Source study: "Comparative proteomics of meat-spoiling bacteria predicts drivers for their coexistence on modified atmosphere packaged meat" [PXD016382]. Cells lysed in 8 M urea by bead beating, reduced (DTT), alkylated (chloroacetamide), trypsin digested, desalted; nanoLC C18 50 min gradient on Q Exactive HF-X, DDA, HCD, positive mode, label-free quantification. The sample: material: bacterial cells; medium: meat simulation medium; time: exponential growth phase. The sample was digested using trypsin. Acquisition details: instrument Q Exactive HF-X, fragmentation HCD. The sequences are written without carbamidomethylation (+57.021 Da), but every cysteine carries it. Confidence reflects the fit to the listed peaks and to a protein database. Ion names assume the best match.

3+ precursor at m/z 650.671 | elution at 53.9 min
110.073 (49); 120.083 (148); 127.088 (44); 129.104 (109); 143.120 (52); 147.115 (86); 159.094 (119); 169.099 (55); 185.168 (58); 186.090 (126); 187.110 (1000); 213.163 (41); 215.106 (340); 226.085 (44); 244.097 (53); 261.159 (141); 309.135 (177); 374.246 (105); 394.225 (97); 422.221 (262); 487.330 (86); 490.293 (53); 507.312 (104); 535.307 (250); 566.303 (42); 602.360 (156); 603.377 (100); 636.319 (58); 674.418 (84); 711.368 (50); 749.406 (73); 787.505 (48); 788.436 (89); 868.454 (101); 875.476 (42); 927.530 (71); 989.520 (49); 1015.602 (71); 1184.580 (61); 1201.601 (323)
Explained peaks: 147.115: y1 +K | 261.159: y2 +N | 374.246: y3 +L | 487.330: y4 +I | 602.360: y5 +D | 788.436: y6 +W | 875.476: y7 +S | 989.520: y8 +N | 1201.601: y10 +PD | 868.454: y15++ | 215.106: b2 +DV | 636.319: b6 | 749.406: b7 +I | 129.104: y1-H2O | 1184.580: y10-NH3 | 187.110: a2 | 185.168: internal VI-CO | 213.163: internal VI | 309.135: internal GNH | 422.221: internal IGNH | 110.073: immonium H | 159.094: immonium W
Proposed peptides:
1) DVIGNHIPDNSWDILNK [very high]
Mods: none
Formula: C86H132N24O28
Calculated mass: 1948.9643 Da
Backbone bonds with an ion: 11 of 16
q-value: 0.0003
Species: Brochothrix thermosphacta